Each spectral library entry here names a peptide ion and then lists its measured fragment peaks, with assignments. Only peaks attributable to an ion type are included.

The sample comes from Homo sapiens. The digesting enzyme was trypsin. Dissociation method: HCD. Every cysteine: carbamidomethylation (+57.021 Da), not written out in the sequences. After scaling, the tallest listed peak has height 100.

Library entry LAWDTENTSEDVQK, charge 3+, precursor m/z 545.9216
129.1026,11.2 <y(1)-H2O>
130.0862,9.0 <y(1)-NH3>
147.1130,21.8 <y(1)>
157.1336,100.0 <a(2)>
159.0917,44.1 <W immonium>
171.0765,7.3 <int. TS-H2O>
185.1286,82.8 <b(2)>
189.0870,8.2 <int. TS>
199.0714,6.8 <int. DT-H2O>
213.0868,2.9 <int. TE-H2O>
216.0981,7.9 <int. NT>
217.0823,10.4 <int. DT>
230.1294,2.9 <int. AW-CO>
231.0978,8.4 <int. TE>
257.1608,6.0 <y(2)-H2O>
258.1218,12.9 <int. AW>
258.1467,14.8 <y(2)-NH3>
275.1715,17.5 <y(2)>
302.1132,20.4 <int. WD>
332.1100,5.7 <int. SED>
345.1414,5.1 <int. TEN>
371.2085,5.9 <b(3)>
373.1501,9.5 <int. AWD>
374.2399,19.3 <y(3)>
385.1513,2.8 <int. WDT-H2O>
403.1593,11.9 <int. WDT>
486.2337,7.4 <b(4)>
489.2665,32.0 <y(4)>
532.2062,7.2 <int. WDTE>
569.2761,3.1 <b(5)-H2O>
587.2809,7.1 <b(5)>
600.2952,7.8 <y(5)-H2O>
618.3099,53.1 <y(5)>
698.3130,3.0 <b(6)-H2O>
705.3412,88.3 <y(6)>
716.3281,9.3 <b(6)>
717.3100,11.4 <y(12)-H2O^2>
788.3802,5.4 <y(7)-H2O>
806.3903,20.8 <y(7)>
830.3671,7.6 <b(7)>
902.4220,24.3 <y(8)-H2O>
920.4310,14.1 <y(8)>
1031.4603,5.2 <y(9)-H2O>
1032.4620,5.8 <y(9)-H2O+i>
1247.5471,4.9 <y(11)-H2O>
ID confidence: secure

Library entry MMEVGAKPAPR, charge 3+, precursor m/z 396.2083
157.1087,2.7 <y(1)-H2O>
175.1212,40.9 <y(1)>
235.0942,17.1 <a(2)>
255.1463,7.8 <y(2)-NH3>
272.1735,4.1 <y(2)>
348.7119,5.9 <y(7)^2>
398.2466,6.7 <y(8)^2>
440.2638,100.0 <y(4)>
462.7683,7.1 <y(9)^2>
528.2905,14.3 <y(10)^2>
568.3584,5.3 <y(5)>
639.4009,4.6 <y(6)>
696.4156,29.6 <y(7)>
795.4855,6.1 <y(8)>
ID confidence: secure

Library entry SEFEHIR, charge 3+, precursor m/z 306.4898
110.0726,14.6 <H immonium>
120.0821,49.5 <F immonium>
157.1099,1.3 <y(1)-H2O>
158.0941,2.4 <y(1)-NH3>
175.1206,41.2 <y(1)>
189.0887,50.4 <a(2)>
199.0732,2.9 <b(2)-H2O>
213.1366,14.4 <y(3)^2>
217.0839,20.1 <b(2)>
223.1569,2.6 <int. HI-CO>
249.1004,8.2 <int. EH-H2O>
249.1251,44.8 <int. EF-CO>
251.1530,2.2 <int. HI>
259.1104,6.3 <int. EF-H2O>
267.1110,3.3 <int. EH>
268.6530,5.1 <y(4)-H2O^2>
271.1790,2.2 <y(2)-NH3>
277.1207,15.2 <int. EF>
277.6583,1.8 <y(4)^2>
288.2055,46.1 <y(2)>
351.1931,17.9 <y(5)^2>
396.1711,2.3 <int. FEH-H2O>
406.7096,19.4 <y(6)-H2O^2>
408.2406,2.9 <y(3)-NH3>
414.1806,6.3 <int. FEH>
425.2657,100.0 <y(3)>
536.2984,6.5 <y(4)-H2O>
554.3096,39.3 <y(4)>
701.3813,1.7 <y(5)>
ID confidence: secure

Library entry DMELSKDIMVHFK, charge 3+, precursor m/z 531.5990
102.0556,6.2 <E immonium>
104.0535,18.5 <M immonium>
110.0719,39.5 <H immonium>
120.0813,37.1 <F immonium>
129.1027,58.2 <y(1)-H2O>
130.0867,10.0 <y(1)-NH3>
147.1131,17.4 <y(1)>
173.1288,4.2 <int. LS-CO>
198.1240,3.9 <int. SK-H2O>
201.1238,7.0 <int. LS>
215.1395,22.4 <int. EL-CO>
216.1345,18.8 <int. SK>
219.0803,100.0 <a(2)>
229.0647,4.1 <b(2)-H2O>
233.0956,3.6 <int. ME-CO>
237.1351,8.2 <int. VH>
243.1347,5.3 <int. EL>
247.0752,24.8 <b(2)>
257.1404,5.4 <int. HF-CO>
261.0909,4.6 <int. ME>
276.1711,4.0 <y(2)-H2O>
285.1352,14.9 <int. HF>
294.1819,33.3 <y(2)>
331.1609,6.1 <int. SKD>
368.1751,9.8 <int. MVH>
376.1181,11.8 <b(3)>
384.2036,5.7 <int. VHF>
431.2410,34.1 <y(3)>
444.2465,8.1 <int. LSKD>
481.2594,3.6 <int. IMVH>
509.2822,10.2 <y(8)^2>
552.7982,19.4 <y(9)^2>
609.3401,11.1 <y(10)^2>
661.3503,27.6 <y(5)>
664.8564,19.0 <y(11)-H2O^2>
673.8618,15.2 <y(11)^2>
674.3603,15.9 <y(11)^2+i>
774.4346,13.5 <y(6)>
819.3571,15.0 <b(7)>
889.4615,31.7 <y(7)>
932.4402,4.4 <b(8)>
1017.5574,7.3 <y(8)>
1104.5897,12.1 <y(9)>
ID confidence: secure